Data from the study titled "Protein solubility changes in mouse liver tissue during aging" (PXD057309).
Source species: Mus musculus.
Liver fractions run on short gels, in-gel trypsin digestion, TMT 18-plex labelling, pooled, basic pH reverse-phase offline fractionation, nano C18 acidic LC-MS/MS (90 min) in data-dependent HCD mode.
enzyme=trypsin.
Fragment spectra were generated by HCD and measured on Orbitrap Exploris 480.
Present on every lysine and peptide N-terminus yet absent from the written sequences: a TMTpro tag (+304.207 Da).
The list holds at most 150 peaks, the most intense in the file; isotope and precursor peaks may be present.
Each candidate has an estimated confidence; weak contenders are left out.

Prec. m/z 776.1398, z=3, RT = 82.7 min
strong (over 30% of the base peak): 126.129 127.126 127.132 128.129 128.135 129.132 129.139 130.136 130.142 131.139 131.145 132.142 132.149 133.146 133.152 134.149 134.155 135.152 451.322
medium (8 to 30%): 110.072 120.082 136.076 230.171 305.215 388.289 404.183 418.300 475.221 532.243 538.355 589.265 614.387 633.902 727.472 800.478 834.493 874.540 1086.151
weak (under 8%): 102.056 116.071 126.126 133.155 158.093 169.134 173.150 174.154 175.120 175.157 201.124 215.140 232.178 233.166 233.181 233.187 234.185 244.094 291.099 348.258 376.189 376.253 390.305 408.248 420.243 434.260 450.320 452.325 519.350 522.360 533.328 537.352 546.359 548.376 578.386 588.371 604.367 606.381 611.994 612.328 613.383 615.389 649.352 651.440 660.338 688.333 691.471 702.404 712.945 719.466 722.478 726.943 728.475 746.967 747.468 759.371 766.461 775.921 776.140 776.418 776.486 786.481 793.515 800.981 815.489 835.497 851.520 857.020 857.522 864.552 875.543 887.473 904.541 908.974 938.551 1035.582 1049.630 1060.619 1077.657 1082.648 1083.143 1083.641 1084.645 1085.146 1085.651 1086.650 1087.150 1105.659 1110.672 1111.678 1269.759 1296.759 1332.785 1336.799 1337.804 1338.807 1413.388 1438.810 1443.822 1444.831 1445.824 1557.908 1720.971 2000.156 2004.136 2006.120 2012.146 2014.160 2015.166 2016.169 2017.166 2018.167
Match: LTSIDKWFLYK
Posterior probability: 99%
Mods: only the fixed ones
Formula: C94[13C]21H179N17[15N]6O26
Calculated monoisotopic mass: 2325.3918 Da
Error: +2.5 ppm
Share of listed intensity explained: 81%
Backbone bonds with an ion: 10 of 10
Protein match: Carbamoyl-phosphate synthase [ammonia], mitochondrial (Cps1, Q8C196)
Organism: Mus musculus
Neutral mass: 2325.398 Da
Assigned peaks:
120.082  immonium F
126.126  reporter ion
126.129  reporter ion
127.126  reporter ion
127.132  reporter ion
128.129  reporter ion
128.135  reporter ion
129.132  reporter ion
129.139  reporter ion
130.136  reporter ion
130.142  reporter ion
131.139  reporter ion
131.145  reporter ion
132.142  reporter ion
132.149  reporter ion
133.146  reporter ion
133.152  reporter ion
133.155  reporter ion
134.149  reporter ion
134.155  reporter ion
135.152  reporter ion
136.076  immonium Y
305.215  intact tag
390.305  a1+
418.300  b1+
451.322  y1+
452.325  y1+ isotope
519.350  b2+
578.386  a3+
588.371  b3-H2O+
606.381  b3+
614.387  y2+
615.389  y2+ isotope
633.902  b6++
691.471  a4+
719.466  b4+
726.943  b7++
727.472  y3+
728.475  y3+ isotope
746.967  y6++
747.468  y6++ isotope
766.461  internal-KWF
776.140  parent+++
800.478  b8++
800.981  b8++ isotope
834.493  b5+
835.497  b5+ isotope
857.020  b9++
857.522  b9++ isotope
874.540  y4+
875.543  y4+ isotope
904.541  y9++
938.551  b10++
1060.619  y5+